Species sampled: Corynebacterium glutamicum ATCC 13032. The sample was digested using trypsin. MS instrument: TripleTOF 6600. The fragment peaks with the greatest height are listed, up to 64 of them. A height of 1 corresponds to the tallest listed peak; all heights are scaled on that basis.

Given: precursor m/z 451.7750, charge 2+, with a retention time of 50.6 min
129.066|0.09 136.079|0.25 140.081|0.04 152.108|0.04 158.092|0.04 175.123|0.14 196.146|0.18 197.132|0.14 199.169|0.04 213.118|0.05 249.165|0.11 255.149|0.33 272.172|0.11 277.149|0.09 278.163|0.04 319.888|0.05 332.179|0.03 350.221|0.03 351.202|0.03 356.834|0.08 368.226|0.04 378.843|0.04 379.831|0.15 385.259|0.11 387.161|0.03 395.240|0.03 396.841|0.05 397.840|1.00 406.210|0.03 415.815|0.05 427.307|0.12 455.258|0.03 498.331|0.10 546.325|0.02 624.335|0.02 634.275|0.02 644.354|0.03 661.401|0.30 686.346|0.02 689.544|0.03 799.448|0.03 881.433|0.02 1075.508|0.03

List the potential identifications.
QIYIIPR [0.99]

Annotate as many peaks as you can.
Imm-Y: 136.079
y1-17: 158.092
y2-17: 255.149
y2: 272.172
y3-17: 368.226
y3: 385.259
y4: 498.331
y5: 661.401

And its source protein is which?
glycine oxidase (Cgl2039, Q8NNY8), residues 243 to 249.

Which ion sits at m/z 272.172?
m/z 272.172 corresponds to y2, i.e. the last 2 residues (PR), charge 1+.

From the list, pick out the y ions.
y2, y3, y4 and y5.